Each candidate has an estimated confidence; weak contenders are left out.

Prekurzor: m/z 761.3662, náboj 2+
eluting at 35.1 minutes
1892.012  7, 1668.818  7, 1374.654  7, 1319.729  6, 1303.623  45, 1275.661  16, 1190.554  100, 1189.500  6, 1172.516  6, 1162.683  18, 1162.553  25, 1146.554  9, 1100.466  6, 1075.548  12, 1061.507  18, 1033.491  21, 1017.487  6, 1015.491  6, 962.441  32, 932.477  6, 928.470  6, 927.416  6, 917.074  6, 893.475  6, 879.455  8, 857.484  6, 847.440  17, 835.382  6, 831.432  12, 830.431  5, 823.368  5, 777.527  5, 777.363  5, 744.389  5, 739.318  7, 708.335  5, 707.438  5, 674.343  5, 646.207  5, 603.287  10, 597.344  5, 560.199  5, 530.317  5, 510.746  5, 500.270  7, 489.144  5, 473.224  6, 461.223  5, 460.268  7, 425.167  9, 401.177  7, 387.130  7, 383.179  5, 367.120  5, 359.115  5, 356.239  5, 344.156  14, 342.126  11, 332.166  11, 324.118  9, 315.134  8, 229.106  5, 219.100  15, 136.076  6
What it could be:
* (+42.01)-STESMIRDVELAE, 99%
Mass error: +9.9 ppm | Share of listed intensity explained: 46% | Backbone bonds with an ion: 8 of 12 | Species: Homo sapiens
Matched peaks:
1892.012  7 = ?, 1668.818  7 = ?, 1374.654  7 = b12, 1319.729  6 = ?, 1303.623  45 = b11, 1275.661  16 = ?, 1190.554  100 = b10, 1189.500  6 = ?, 1172.516  6 = b10-18, 1162.683  18 = ?, 1162.553  25 = y10, 1146.554  9 = ?, 1100.466  6 = ?, 1075.548  12 = y9, 1061.507  18 = b9, 1033.491  21 = ?, 1017.487  6 = ?, 1015.491  6 = ?, 962.441  32 = b8, 932.477  6 = ?, 928.470  6 = ?, 927.416  6 = ?, 917.074  6 = ?, 893.475  6 = ?, 879.455  8 = ?, 857.484  6 = ?, 847.440  17 = ?, 835.382  6 = ?, 831.432  12 = y7, 830.431  5 = ?, 823.368  5 = ?, 777.527  5 = ?, 777.363  5 = ?, 744.389  5 = ?, 739.318  7 = ?, 708.335  5 = ?, 707.438  5 = ?, 674.343  5 = ?, 646.207  5 = ?, 603.287  10 = ?, 597.344  5 = ?, 560.199  5 = b5-18, 530.317  5 = ?, 510.746  5 = ?, 500.270  7 = ?, 489.144  5 = ?, 473.224  6 = b8-17(2+), 461.223  5 = y4, 460.268  7 = ?, 425.167  9 = ?, 401.177  7 = ?, 387.130  7 = ?, 383.179  5 = ?, 367.120  5 = ?, 359.115  5 = ?, 356.239  5 = ?, 344.156  14 = ?, 342.126  11 = b3-18, 332.166  11 = internal-SMI, 324.118  9 = ?, 315.134  8 = ?, 229.106  5 = ?, 219.100  15 = y2, 136.076  6 = ?

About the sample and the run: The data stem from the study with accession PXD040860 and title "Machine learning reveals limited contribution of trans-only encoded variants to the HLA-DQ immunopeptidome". Origin (species): Homo sapiens. Conditions of this sample: run type: fraction series; strain: IHW09063; material: HLA-homozygous B lymphoblastoid cells; medium: RPMI with 15% fetal bovine serum and sodium pyruvate; extract: HLA-DQ-bound peptides (SPVL3 antibody affinity eluate); fraction: RP-HPLC fraction 24. Protease digestion: not performed. MS/MS acquired on TripleTOF 5600.